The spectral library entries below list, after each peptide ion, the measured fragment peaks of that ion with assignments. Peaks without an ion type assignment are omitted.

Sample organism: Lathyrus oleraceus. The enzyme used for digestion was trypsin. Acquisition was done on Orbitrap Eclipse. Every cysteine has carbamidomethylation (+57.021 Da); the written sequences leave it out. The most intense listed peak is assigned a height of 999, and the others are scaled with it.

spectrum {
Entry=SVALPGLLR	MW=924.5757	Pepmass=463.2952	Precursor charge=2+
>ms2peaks
86.096 / 61 [imm. L/I]
155.081 / 20 [internal-PG]
157.133 / 44 [internal-AL-CO]
159.113 / 759 [a(2)]
175.119 / 79 [y(1)]
185.129 / 21 [internal-AL]
187.108 / 304 [b(2)]
240.134 / 11 [b(3)-H2O]
258.145 / 405 [b(3)]
268.165 / 46 [internal-LPG]
271.177 / 14 [y(2)-NH3]
278.185 / 141 [y(5)++]
288.203 / 14 [y(2)]
334.727 / 11 [y(6)++]
343.234 / 20 [a(4)]
371.229 / 14 [b(4)]
381.249 / 20 [internal-VALP]
458.309 / 53 [y(4)]
538.334 / 76 [y(5)-NH3]
555.361 / 999 [y(5)]
668.444 / 124 [y(6)]
739.481 / 677 [y(7)]
}
Reliability: confident, 99%

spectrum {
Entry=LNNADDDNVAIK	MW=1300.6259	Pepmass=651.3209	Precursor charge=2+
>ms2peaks
129.102 / 90 [y(1)-H2O]
130.086 / 125 [y(1)-NH3]
147.113 / 260 [y(1)]
158.092 / 77 [internal-NA-CO]
186.087 / 47 [internal-NA]
200.139 / 92 [a(2)]
211.108 / 253 [b(2)-NH3]
228.134 / 574 [b(2)]
229.093 / 131 [internal-NN]
260.197 / 167 [y(2)]
300.130 / 77 [internal-NNA]
325.151 / 172 [b(3)-NH3]
331.235 / 363 [y(3)]
342.178 / 219 [b(3)]
385.220 / 40 [a(4)]
396.188 / 45 [b(4)-NH3]
413.215 / 74 [b(4)]
430.303 / 75 [y(4)]
544.347 / 170 [y(5)]
586.267 / 71 [y(11)-NH3++]
659.374 / 239 [y(6)]
774.401 / 459 [y(7)]
871.420 / 57 [y(8)-H2O]
889.429 / 999 [y(8)]
954.378 / 37 [b(9)-NH3]
960.465 / 655 [y(9)]
1057.481 / 139 [y(10)-NH3]
1074.508 / 738 [y(10)]
1171.525 / 90 [y(11)-NH3]
1188.553 / 85 [y(11)]
}
Reliability: confident, 99%

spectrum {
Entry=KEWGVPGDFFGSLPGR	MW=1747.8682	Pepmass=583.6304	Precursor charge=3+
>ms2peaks
120.080 / 734 [imm. F]
155.081 / 23 [internal-PG]
159.091 / 30 [imm. W]
165.100 / 29 [y(3)++]
175.118 / 63 [y(1)]
177.102 / 21 [internal-FG-CO]
205.097 / 28 [internal-FG]
232.140 / 23 [y(2)]
240.134 / 33 [b(2)-H2O]
244.107 / 25 [internal-WG]
258.144 / 38 [b(2)]
270.108 / 205 [internal-PGD]
274.119 / 23 [internal-FGS-H2O]
292.129 / 25 [internal-FGS]
312.166 / 134 [y(3)-NH3]
329.193 / 357 [y(3)]
343.176 / 24 [internal-WGV]
367.203 / 18 [y(7)++]
373.150 / 17 [internal-EWG]
417.177 / 70 [internal-PGDF]
426.211 / 20 [b(3)-H2O]
442.277 / 99 [y(4)]
444.224 / 31 [b(3)]
472.220 / 22 [internal-EWGV]
501.245 / 15 [b(4)]
529.309 / 212 [y(5)]
564.246 / 26 [internal-PGDFF]
568.319 / 61 [y(6)-H2O]
572.318 / 57 [a(5)]
575.284 / 44 [y(11)++]
575.789 / 48 [y(11)++ M+1]
586.330 / 999 [y(6)]
600.314 / 352 [b(5)]
715.385 / 27 [y(7)-H2O]
733.398 / 311 [y(7)]
754.382 / 17 [b(7)]
851.410 / 16 [b(8)-H2O]
869.414 / 258 [b(8)]
880.463 / 45 [y(8)]
988.485 / 50 [a(9)]
995.490 / 19 [y(9)]
998.474 / 17 [b(9)-H2O]
999.472 / 17 [b(9)-H2O M+1]
1016.482 / 250 [b(9)]
1052.514 / 31 [y(10)]
}
Reliability: confident, 99%

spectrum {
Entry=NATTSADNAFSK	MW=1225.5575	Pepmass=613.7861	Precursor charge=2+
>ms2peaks
88.039 / 40 [imm. D]
120.081 / 53 [imm. F]
129.102 / 92 [y(1)-H2O]
130.086 / 80 [y(1)-NH3]
147.113 / 81 [y(1)]
158.092 / 729 [a(2)]
169.061 / 124 [b(2)-NH3]
173.092 / 51 [internal-AT]
175.108 / 73 [internal-TT-CO]
185.092 / 122 [internal-TT-H2O]
186.087 / 412 [b(2)]
203.102 / 61 [internal-TT]
234.145 / 242 [y(2)]
269.125 / 163 [b(3)-H2O]
270.109 / 72 [b(3)-NH3]
287.136 / 146 [b(3)]
301.115 / 57 [internal-ADN]
370.173 / 121 [b(4)-H2O]
372.151 / 39 [internal-ADNA]
381.214 / 221 [y(3)]
452.251 / 134 [y(4)]
461.717 / 41 [y(9)-H2O++]
512.239 / 36 [y(10)-H2O++]
547.761 / 44 [y(11)-H2O++]
566.294 / 271 [y(5)]
604.783 / 106 [precursor-H2O++]
643.270 / 44 [b(7)-H2O]
661.279 / 49 [b(7)]
681.321 / 293 [y(6)]
752.357 / 444 [y(7)]
821.380 / 66 [y(8)-H2O]
839.388 / 953 [y(8)]
922.425 / 71 [y(9)-H2O]
940.435 / 999 [y(9)]
1023.474 / 76 [y(10)-H2O]
1041.482 / 795 [y(10)]
}
Reliability: confident, 99%

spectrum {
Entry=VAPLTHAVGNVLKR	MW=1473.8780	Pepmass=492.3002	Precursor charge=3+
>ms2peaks
110.071 / 68 [imm. H]
143.118 / 290 [a(2)]
171.113 / 137 [b(2)]
175.119 / 117 [y(1)]
183.149 / 175 [internal-PL-CO]
209.103 / 40 [internal-HA]
211.144 / 68 [internal-PL]
239.114 / 86 [internal-TH]
303.214 / 55 [y(2)]
310.151 / 50 [internal-THA]
312.192 / 56 [internal-PLT]
343.719 / 33 [y(6)++]
393.255 / 26 [y(7)++]
403.247 / 46 [y(11)+++]
416.299 / 140 [y(3)]
428.772 / 71 [y(8)++]
435.599 / 915 [y(12)+++]
449.252 / 76 [internal-PLTH]
459.279 / 49 [y(13)+++]
497.302 / 368 [y(9)++]
515.367 / 54 [y(4)]
520.289 / 129 [internal-PLTHA]
538.820 / 37 [y(10)-H2O++]
547.826 / 539 [y(10)++]
595.363 / 26 [y(11)-H2O++]
604.367 / 232 [y(11)++]
619.356 / 57 [b(6)]
629.408 / 44 [y(5)]
643.889 / 95 [y(12)-H2O++]
644.382 / 34 [y(12)-NH3++]
652.894 / 999 [y(12)++]
669.404 / 45 [y(6)-NH3]
686.431 / 412 [y(6)]
688.412 / 191 [y(13)++]
768.469 / 28 [y(7)-NH3]
785.500 / 333 [y(7)]
839.507 / 34 [y(8)-NH3]
856.536 / 458 [y(8)]
993.595 / 135 [y(9)]
1094.640 / 90 [y(10)]
}
Reliability: confident, 99%